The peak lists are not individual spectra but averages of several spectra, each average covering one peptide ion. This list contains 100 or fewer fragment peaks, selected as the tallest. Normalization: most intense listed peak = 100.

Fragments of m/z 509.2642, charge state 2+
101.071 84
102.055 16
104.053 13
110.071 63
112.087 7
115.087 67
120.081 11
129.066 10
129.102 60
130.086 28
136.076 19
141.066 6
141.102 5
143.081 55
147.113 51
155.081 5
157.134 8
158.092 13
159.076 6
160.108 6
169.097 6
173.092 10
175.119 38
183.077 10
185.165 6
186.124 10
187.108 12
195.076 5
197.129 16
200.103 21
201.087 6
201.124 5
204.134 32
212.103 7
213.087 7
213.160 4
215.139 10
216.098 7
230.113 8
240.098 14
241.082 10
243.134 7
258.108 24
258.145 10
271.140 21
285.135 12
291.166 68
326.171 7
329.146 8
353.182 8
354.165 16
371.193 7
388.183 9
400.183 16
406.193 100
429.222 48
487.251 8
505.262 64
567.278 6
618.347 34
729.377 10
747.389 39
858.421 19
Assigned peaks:
147.113,y1 +K
204.134,y2 +G
291.166,y3 +S
406.193,y4 +N[Deamidated]
505.262,y5 +V
618.347,y6 +I
747.389,y7 +E
143.081,b2 +AA
271.140,b3 +Q
400.183,b4 +E
129.102,y1-H2O
130.086,y1-NH3
186.124,y2-H2O
187.108,y2-NH3
388.183,y4-H2O
487.251,y5-H2O
729.377,y7-H2O
858.421,y8-NH3
429.222,y8-H2O++
115.087,a2
185.165,internal IV-CO
200.103,internal AQ
213.160,internal IV
215.139,internal EI-CO
230.113,internal QE-CO
240.098,internal QE-H2O
243.134,internal EI
258.108,internal QE
329.146,internal AQE
353.182,internal QEI-H2O
371.193,internal QEI
101.071,imm(Q)
102.055,imm(E)
Call: AAQEIVN[Deamidated]SGK [99%]
Formula: C42H72N12O17
Calculated monoisotopic mass: 1016.5138 Da
Protein: ATP-dependent 6-phosphofructokinase isozyme 2 (pfkB, P06999)
Residues: 208-217

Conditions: The sample originates from Escherichia coli. Fragmentation was carried out by HCD.